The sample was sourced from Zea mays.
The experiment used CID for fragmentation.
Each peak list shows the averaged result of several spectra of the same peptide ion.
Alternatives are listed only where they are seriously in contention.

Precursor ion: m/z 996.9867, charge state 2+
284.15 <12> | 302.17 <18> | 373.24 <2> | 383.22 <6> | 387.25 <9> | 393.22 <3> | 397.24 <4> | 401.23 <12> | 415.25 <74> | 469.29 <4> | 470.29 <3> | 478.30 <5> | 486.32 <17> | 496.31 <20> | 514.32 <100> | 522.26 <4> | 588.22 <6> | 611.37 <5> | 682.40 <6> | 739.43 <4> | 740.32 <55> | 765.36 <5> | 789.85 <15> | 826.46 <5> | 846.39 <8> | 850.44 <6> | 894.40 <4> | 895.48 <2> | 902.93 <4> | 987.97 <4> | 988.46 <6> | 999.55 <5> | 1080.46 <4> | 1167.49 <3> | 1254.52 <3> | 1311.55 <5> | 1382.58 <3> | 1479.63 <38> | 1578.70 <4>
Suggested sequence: STIIVPAGSSGEEGWEAFR
Est. probability: 99%
Formula: C88H133N23O30
Monoisotopic mass: 1991.9589 Da
Bond coverage: 13 of 18
Order not fixed by the main ion series: S1-T2, G11-E12, G14-W15, A17-R19
Interpreted peaks: 284.15 is b3-H2O, 302.17 is b3, 387.25 is a4, 393.22 is y3, 397.24 is b4-H2O, 415.25 is b4, 486.32 is a5, 496.31 is b5-H2O, 514.32 is b5, 522.26 is y4, 611.37 is b6, 682.40 is b7, 739.43 is b8, 740.32 is y14++, 765.36 is y6, 789.85 is y15++, 826.46 is b9, 846.39 is y16++, 894.40 is y7, 895.48 is b10-H2O, 902.93 is y17++, 987.97 is p-H2O++, 988.46 is p-NH3++, 1080.46 is y9, 1167.49 is y10, 1254.52 is y11, 1311.55 is y12, 1382.58 is y13, 1479.63 is y14, 1578.70 is y15